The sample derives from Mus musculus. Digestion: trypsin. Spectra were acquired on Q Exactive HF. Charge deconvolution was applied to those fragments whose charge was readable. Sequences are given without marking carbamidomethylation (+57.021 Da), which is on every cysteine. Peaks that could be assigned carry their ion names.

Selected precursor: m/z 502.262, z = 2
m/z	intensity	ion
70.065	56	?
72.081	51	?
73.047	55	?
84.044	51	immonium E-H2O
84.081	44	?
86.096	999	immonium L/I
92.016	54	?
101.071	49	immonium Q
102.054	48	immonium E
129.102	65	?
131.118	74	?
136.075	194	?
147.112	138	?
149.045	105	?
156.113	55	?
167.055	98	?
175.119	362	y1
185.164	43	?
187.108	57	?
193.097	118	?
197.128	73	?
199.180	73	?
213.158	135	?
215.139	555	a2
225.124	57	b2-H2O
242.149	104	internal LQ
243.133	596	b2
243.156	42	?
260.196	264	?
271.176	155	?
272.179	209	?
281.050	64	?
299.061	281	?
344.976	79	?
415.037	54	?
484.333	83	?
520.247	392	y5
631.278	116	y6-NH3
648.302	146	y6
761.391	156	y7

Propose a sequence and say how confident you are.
{"LELQGSNSR": 0.99}

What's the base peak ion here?
The peak at m/z 86.096 is the ion immonium L/I, which here means the immonium ion of leucine or isoleucine.

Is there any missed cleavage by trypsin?
Missed cleavages: none.

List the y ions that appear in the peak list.
y1, y5, y6 and y7.